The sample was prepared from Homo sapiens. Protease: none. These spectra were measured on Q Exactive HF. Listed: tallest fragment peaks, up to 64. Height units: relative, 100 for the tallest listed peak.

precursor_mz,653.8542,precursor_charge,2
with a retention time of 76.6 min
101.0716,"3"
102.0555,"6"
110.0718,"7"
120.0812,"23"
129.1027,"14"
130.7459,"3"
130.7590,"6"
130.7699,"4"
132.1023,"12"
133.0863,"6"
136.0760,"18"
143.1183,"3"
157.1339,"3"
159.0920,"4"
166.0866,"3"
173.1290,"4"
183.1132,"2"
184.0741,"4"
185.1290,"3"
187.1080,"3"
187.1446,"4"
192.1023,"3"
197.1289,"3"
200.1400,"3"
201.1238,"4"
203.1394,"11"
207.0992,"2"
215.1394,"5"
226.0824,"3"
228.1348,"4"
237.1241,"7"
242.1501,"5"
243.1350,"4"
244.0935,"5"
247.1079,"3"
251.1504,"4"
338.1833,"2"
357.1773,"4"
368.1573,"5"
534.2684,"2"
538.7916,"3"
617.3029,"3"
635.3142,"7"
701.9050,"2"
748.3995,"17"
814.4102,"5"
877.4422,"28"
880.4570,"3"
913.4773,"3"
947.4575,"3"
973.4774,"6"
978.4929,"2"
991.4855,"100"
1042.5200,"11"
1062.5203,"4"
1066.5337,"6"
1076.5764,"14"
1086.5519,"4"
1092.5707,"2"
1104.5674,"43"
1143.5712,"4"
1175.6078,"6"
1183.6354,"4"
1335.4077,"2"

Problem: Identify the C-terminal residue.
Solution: Leucine or isoleucine, symbol L/I.

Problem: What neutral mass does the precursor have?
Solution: (m/z − 1.00728) × 2 = 1305.694 Da.

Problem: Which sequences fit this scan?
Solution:
- YRDVTLENLAL: 99%

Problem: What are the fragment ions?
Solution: 132.10 is y_1, 203.14 is y_2, 534.27 is b_4, 635.31 is b_5, 748.40 is b_6, 877.44 is b_7, 991.49 is b_8, 1104.57 is b_9, 1175.61 is b_10, 185.13 is y_2-H2O, 617.30 is b_5-H2O, 973.48 is b_8-H2O, 1086.55 is b_9-H2O, 1076.58 is a_9, 173.13 is int VT-CO, 183.11 is int VT-H2O, 187.14 is int TL-CO, 197.13 is int TL-H2O, 200.14 is int NL-CO, 201.12 is int VT, 215.14 is int TL, 226.08 is int EN-H2O, 228.13 is int NL, 243.14 is int LE, 244.09 is int EN, 357.18 is int LEN, 102.06 is imm E, 136.08 is imm Y

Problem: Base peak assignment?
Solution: mz=991.4855; ion=b_8; description=the first 8 residues (YRDVTLEN), charge 1+

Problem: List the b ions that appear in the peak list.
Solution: b4, b5, b6, b7, b8, b9 and b10.